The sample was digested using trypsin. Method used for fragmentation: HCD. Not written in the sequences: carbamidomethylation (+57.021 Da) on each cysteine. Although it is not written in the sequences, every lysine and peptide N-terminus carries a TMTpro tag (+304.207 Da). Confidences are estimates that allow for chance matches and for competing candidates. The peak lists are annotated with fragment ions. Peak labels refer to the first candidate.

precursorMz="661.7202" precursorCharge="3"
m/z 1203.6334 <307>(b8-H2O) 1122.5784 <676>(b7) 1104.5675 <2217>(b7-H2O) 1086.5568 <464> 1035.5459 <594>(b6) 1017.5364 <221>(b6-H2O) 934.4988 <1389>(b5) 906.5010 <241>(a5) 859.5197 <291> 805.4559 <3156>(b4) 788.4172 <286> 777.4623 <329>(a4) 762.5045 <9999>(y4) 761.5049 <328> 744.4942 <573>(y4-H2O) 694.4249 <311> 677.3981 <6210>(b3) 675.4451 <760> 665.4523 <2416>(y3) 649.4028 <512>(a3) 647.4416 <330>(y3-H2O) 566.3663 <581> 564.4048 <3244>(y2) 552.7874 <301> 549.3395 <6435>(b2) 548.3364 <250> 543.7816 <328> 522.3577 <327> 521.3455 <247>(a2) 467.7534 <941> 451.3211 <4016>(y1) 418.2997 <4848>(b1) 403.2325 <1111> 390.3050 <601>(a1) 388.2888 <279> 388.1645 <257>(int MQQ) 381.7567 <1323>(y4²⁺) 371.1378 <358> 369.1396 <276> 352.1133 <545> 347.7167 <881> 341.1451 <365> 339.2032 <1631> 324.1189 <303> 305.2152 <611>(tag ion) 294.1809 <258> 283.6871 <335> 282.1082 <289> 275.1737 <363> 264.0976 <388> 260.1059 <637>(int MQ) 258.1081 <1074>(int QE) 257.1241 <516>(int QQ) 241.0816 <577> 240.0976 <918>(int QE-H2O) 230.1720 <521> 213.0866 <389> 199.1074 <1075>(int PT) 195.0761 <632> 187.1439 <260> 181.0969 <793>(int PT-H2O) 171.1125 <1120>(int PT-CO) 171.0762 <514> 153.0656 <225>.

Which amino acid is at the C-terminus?
Lysine (K)

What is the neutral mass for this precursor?
It comes to 1982.139 Da, via (m/z − 1.00728) × 3.

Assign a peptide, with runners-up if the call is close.
IMQQETSVPTLK (firm, 99%)

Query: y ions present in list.
y1, y2, y3 and y4.

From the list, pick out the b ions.
b1, b2, b3, b4, b5, b6 and b7.

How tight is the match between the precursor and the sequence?
We calculate m/z 661.7195, so the error is +1.0 ppm.